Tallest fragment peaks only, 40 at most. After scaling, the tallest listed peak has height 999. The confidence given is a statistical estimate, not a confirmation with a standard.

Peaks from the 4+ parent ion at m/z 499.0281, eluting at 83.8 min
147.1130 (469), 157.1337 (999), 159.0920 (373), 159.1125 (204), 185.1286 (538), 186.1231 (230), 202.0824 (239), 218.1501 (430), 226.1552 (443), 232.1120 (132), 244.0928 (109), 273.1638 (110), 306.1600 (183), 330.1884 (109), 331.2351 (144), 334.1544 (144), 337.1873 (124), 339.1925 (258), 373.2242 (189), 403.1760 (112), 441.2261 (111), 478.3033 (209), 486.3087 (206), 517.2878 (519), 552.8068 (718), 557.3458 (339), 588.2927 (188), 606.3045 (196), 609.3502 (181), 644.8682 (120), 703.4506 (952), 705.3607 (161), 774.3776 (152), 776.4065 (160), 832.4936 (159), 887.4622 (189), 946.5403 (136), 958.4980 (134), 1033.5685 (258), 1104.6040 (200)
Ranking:
1. GKWFSVALASNEPKFIAK (prob. 99%)
Chemical formula: C95H145N23O24; Precursor mass error: +0.0 ppm; Matched intensity: 83%; Bond coverage: 13 of 17; Observed mass: 1992.083 Da
Peak assignments:
  147.1130 y1
  157.1337 int. AL-CO
  159.0920 imm. W
  185.1286 int. AL
  186.1231 b2
  202.0824 int. SN
  218.1501 y2
  226.1552 int. PK
  244.0928 int. NE
  306.1600 int. WF-CO
  331.2351 y3
  334.1544 int. WF
  373.2242 int. PKF
  478.3033 y4
  486.3087 int. PKFI
  517.2878 y9++
  552.8068 y10++
  557.3458 int. PKFIA
  588.2927 b5-H2O
  606.3045 b5
  609.3502 y11++
  644.8682 y12++
  703.4506 y6
  776.4065 b7
  832.4936 y7
  946.5403 y8
  1033.5685 y9
  1104.6040 y10

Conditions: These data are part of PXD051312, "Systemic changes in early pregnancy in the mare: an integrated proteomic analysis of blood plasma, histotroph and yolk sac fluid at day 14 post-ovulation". The sample was obtained from Equus caballus. Enzyme used for proteolysis: trypsin. Which fragmentation method? HCD.